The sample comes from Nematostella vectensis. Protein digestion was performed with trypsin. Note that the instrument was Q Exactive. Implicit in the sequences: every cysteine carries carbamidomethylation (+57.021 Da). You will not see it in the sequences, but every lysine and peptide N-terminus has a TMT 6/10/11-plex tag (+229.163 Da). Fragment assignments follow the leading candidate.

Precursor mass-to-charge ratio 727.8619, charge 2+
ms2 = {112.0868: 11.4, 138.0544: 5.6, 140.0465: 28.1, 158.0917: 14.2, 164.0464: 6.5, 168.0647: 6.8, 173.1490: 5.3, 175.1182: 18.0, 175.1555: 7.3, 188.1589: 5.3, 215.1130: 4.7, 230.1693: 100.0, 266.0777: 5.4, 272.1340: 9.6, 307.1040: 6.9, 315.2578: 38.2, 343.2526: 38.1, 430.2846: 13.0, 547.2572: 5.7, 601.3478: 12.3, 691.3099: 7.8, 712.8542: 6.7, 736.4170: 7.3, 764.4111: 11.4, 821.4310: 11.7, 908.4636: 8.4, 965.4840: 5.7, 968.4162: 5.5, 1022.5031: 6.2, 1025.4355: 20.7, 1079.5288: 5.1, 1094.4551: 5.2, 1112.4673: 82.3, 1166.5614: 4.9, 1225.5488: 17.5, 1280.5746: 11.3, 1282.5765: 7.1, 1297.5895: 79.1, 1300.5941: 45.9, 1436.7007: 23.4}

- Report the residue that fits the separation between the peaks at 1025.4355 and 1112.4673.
  The distance between the peaks is 87.0318, which fits the residue mass of serine (S), 87.0320.

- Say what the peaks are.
  112.09 = imm R-17, 158.09 = y1-17, 175.12 = y1, 215.11 = y2-17, 230.17 = intact tag, 272.13 = y3-17, 315.26 = a1, 343.25 = b1, 430.28 = b2, 547.26 = y7, 601.35 = b5, 691.31 = y9, 736.42 = a6, 764.41 = b6, 821.43 = b7, 908.46 = b8, 965.48 = b9, 968.42 = y12, 1022.50 = b10, 1025.44 = y13, 1079.53 = b11, 1094.46 = y14-18, 1112.47 = y14, 1166.56 = b12

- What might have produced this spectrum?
    ISGGGYGSGGGSGGR (confidence 99%)

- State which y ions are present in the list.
  y1, y7, y9, y12, y13 and y14.

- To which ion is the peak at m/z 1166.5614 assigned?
  m/z 1166.5614 is identified as b12, representing the first 12 residues (ISGGGYGSGGGS), charge 1+.